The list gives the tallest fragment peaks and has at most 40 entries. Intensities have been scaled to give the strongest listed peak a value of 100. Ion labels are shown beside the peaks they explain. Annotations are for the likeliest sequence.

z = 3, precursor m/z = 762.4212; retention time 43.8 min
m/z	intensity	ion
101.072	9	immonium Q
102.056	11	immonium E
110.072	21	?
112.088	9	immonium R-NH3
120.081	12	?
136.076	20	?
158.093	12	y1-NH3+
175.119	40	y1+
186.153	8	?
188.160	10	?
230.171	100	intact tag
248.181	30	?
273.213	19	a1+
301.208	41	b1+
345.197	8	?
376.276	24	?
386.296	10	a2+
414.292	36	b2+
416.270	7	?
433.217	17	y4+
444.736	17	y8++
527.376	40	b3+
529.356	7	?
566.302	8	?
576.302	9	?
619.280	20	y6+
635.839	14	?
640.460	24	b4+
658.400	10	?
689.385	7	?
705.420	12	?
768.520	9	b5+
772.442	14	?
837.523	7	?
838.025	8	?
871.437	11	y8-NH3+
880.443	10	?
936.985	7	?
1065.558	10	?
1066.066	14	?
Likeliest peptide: (tmt)-ALLLQGSNEIELRGEGNSR
Confidence in the match: 0.99
Alternative assignments: none
Modified residues: a TMT 6/10/11-plex tag on the N-terminus
Formula: C93[13C]4H166N29[15N]O33
Calculated monoisotopic mass: 2284.2338 Da
Error: +3.5 ppm
Bond coverage: 9 of 18
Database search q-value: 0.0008
Protein match: Collagen alpha-1(I) chain (Col1a1, P11087)
Location: 1376-1394
Observed mass: 2284.242 Da

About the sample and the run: Organism: Mus musculus. The protease used was trypsin. Recorded with HCD fragmentation (instrument: Q Exactive).